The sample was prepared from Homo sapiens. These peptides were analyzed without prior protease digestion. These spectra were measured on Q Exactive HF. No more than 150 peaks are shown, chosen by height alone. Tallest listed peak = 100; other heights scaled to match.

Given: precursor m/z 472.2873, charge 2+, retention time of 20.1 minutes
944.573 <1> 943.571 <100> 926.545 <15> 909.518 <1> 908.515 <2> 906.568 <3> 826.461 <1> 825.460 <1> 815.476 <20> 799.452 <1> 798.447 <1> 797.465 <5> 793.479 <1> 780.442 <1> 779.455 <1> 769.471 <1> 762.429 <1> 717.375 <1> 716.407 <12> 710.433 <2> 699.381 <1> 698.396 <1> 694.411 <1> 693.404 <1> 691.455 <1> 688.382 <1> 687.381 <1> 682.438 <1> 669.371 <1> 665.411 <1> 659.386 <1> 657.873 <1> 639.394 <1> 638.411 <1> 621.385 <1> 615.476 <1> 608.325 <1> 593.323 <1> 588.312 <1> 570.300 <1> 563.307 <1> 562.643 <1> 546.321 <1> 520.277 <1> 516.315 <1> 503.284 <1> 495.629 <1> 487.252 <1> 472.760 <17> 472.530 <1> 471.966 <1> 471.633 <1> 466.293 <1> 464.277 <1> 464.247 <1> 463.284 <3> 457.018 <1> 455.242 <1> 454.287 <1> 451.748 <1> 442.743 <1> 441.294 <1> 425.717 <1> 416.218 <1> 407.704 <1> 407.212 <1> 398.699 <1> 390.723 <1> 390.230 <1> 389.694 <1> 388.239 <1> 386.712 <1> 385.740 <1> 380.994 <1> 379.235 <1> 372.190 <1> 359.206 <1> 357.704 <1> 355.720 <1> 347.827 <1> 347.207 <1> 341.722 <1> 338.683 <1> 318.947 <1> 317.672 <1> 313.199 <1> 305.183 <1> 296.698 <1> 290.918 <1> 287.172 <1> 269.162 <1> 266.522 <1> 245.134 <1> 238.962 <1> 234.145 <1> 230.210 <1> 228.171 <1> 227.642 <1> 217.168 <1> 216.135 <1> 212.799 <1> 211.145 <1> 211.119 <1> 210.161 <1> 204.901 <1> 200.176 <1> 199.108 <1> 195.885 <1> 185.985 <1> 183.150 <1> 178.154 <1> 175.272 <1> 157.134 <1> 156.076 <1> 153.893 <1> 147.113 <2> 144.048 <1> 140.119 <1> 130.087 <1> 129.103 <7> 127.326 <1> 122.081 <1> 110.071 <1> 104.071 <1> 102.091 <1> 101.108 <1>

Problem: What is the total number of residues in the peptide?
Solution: The peptide is 9 residues long.

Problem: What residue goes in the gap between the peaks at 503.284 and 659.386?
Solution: The gap comes to 156.102. The residue that fits is arginine (R), residue mass 156.101.

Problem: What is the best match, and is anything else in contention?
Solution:
  KVGRPTASK (99%)

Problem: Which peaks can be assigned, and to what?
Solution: 943.571 [parent], 815.476 [y8], 716.407 [y7], 129.103 [y1-H2O], 797.465 [b8], 463.284 [parent-H2O++], 710.433 [b7], 147.113 [y1], 234.145 [y2], 779.455 [b8-H2O], 769.471 [a8], 682.438 [a7], 698.396 [y7-H2O], 503.284 [y5], 130.087 [y1-NH3], 780.442 [b8-NH3], 441.294 [b4], 699.381 [y7-NH3], 228.171 [b2], 798.447 [y8-NH3], 693.404 [b7-NH3], 305.183 [y3], 216.135 [y2-H2O], 944.573 [parent iso1], 200.176 [a2], 101.108 [a1], 621.385 [b6-H2O], 210.161 [b2-H2O], 347.207 [b7-NH3++], 390.723 [b8-NH3++], 355.720 [b7++], 799.452 [y8-NH3 iso1], 211.145 [b2-NH3], 639.394 [b6], 390.230 [b8-H2O++], 313.199 [int(VGR)], 659.386 [y6], 694.411 [b7-NH3 iso1], 287.172 [y3-H2O]

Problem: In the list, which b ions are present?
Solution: b2, b4, b6, b7 and b8.